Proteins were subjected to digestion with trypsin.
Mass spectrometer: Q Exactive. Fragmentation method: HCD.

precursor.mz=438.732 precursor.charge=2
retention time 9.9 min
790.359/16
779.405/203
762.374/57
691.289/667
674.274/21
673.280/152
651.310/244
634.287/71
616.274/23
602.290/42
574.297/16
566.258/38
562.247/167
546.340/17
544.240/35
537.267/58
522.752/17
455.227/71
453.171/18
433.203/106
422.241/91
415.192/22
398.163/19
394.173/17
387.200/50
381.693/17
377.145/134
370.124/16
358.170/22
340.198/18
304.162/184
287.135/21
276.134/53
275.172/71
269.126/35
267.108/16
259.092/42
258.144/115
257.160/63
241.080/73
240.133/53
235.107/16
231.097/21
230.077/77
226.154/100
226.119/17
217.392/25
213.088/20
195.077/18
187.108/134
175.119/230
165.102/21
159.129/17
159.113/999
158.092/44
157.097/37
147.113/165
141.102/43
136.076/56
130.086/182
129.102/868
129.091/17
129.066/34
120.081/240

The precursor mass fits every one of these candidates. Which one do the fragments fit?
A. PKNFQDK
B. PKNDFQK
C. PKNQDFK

B, i.e. PKNDFQK. Matching the b and y ions to the spectrum gives 6 for A, 10 for B and 6 for C.

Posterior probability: 99%
Annotated peaks: 120.081 (immonium F), 129.102 (y1-18), 130.086 (y1-17), 147.113 (y1), 226.154 (b2), 257.160 (y2-18), 258.144 (y2-17), 275.172 (y2), 340.198 (b3), 358.170 (internal KND), 377.145 (internal NDF), 381.693 (y6-17^2+), 422.241 (y3), 455.227 (b4), 537.267 (y4), 574.297 (a5), 602.290 (b5), 634.287 (y5-17), 651.310 (y5), 762.374 (y6-17), 779.405 (y6)